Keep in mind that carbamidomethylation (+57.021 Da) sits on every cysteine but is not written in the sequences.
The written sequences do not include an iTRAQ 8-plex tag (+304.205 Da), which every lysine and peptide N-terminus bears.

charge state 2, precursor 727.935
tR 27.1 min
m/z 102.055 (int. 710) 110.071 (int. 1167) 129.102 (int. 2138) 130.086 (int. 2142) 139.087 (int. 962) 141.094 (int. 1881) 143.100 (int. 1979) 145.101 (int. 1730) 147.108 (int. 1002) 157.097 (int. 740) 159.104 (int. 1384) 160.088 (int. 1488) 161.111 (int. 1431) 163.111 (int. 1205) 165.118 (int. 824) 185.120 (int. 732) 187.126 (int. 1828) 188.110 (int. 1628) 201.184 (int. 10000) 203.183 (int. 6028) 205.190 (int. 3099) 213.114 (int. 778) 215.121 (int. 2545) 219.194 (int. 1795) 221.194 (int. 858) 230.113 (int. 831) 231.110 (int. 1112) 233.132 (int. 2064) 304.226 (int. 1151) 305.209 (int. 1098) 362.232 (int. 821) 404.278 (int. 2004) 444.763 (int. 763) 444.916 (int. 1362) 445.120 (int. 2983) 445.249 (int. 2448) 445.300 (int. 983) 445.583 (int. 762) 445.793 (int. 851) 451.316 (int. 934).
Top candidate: VTQEEIK
Certainty: high, 90%
PTMs: only the fixed ones
Formula: C50[13C]14H111N15[15N]2O20
Cleavages seen: 2 of 6
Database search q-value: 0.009
Observed mass: 1453.855 Da
Fragment assignments:
102.055 Imm-E
305.209 tag ion
404.278 b1
451.316 y1

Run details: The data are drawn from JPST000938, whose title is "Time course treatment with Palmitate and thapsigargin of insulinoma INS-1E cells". Organism: Rattus rattus. Conditions of this sample: material: INS-1E insulinoma cells; strain: INS-1E. Proteolytic enzyme: trypsin. Instrument: LTQ Orbitrap Velos; fragmentation: HCD.